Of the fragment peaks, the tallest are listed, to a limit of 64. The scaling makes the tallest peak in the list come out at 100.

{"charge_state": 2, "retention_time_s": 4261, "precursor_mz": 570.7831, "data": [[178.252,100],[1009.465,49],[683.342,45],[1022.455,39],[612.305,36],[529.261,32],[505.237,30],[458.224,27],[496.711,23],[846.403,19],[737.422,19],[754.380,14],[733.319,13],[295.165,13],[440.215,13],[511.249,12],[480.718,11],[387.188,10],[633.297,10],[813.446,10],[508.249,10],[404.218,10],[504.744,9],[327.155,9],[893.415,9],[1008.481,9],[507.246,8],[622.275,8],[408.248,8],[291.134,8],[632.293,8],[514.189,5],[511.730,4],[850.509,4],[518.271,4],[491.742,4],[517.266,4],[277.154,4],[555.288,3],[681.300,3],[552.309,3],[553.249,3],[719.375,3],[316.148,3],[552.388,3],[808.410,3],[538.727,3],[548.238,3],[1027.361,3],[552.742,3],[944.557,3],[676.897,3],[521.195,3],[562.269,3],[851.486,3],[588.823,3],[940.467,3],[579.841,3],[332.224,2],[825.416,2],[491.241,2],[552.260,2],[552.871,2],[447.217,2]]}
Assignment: SLDAAAGM(+15.99)LYL
P(correct): 0.99
PTMs: oxidation on M8; Elemental formula: C50H81N11O17S; Precursor error: -1.4 ppm; Backbone bonds with an ion: 8 of 10; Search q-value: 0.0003; Taxon: Homo sapiens; Neutral mass: 1139.552 Da; Order not fixed by the main ion series: S1-D3
Fragment assignments: y2-H2O at 277.15; y2 at 295.17; b3 at 316.15; b4 at 387.19; y3 at 408.25; b5-H2O at 440.22; b5 at 458.22; b6-H2O at 511.25; b6 at 529.26; y4 at 555.29; prec-NH3²⁺ at 562.27; y5 at 612.31; y6 at 683.34; b8 at 733.32; y7 at 754.38; y8 at 825.42; b9 at 846.40; b10 at 1009.47

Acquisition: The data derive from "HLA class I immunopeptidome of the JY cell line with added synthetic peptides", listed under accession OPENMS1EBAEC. The biological source of the sample is Homo sapiens. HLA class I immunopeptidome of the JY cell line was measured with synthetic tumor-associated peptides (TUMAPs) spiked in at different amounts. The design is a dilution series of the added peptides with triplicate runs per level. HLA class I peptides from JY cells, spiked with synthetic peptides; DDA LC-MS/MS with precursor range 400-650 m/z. Conditions of this sample: strain: JY cell line. Take into account that no protease digestion was applied to these peptides. How were the ions fragmented? By CID.